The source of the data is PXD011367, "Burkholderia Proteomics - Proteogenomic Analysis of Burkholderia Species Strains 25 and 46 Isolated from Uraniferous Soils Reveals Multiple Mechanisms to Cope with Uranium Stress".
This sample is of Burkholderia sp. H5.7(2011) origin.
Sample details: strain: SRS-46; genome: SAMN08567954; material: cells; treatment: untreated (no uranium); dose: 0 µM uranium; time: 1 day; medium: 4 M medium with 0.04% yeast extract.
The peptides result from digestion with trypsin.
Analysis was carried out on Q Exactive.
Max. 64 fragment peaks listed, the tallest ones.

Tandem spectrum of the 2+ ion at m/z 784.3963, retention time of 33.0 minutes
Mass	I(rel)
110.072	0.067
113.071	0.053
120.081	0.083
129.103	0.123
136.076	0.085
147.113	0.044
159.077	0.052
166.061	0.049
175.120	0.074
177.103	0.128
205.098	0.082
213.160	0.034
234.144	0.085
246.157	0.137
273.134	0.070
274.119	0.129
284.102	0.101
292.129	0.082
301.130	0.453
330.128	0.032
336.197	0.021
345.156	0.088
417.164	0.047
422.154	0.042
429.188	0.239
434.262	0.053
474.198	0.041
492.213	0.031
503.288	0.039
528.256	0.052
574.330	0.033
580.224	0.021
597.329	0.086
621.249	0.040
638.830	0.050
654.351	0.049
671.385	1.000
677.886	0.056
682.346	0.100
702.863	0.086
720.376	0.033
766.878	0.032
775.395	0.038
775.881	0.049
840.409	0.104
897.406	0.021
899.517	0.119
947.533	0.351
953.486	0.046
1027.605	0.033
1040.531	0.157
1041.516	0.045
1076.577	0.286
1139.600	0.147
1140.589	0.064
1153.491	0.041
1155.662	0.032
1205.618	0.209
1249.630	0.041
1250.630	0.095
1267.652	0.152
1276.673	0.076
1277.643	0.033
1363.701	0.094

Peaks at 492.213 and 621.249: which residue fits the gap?
With a residue mass of 129.043, glutamate (E) matches the gap of 129.036.

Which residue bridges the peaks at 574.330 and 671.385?
The observed gap, 97.055, agrees with the residue mass of proline (P), 97.053.

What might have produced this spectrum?
GFSAEEYIPAKEAR
Est. probability: 0.99

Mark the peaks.
ion	m/z
Imm-F	120.081
Imm-Y	136.076
internal-SA	159.077
y1+	175.120
a2+	177.103
b2+	205.098
y2+	246.157
b3-H2O+	274.119
b3+	292.129
internal-AEE	330.128
b4-H2O+	345.156
internal-SAEE	417.164
internal-EEY	422.154
b5-H2O+	474.198
b5+	492.213
y4+	503.288
y5+	574.330
b6+	621.249
y11++	638.830
y6-NH3+	654.351
y6+	671.385
y12++	682.346
precursor-H2O++	775.395
precursor-NH3++	775.881
b8+	897.406
y8+	947.533
y9+	1076.577
y10+	1205.618
y11+	1276.673
y12+	1363.701
Further peaks fit a co-eluting peptide: YHQVSLGADYSLSK [z=2] - y1+ 147.113, y2+ 234.144, b2+ 301.130, b3+ 429.188, y4+ 434.262, b4+ 528.256, y5+ 597.329, y8+ 840.409, y10+ 1040.531, y11+ 1139.600, y12+ 1267.652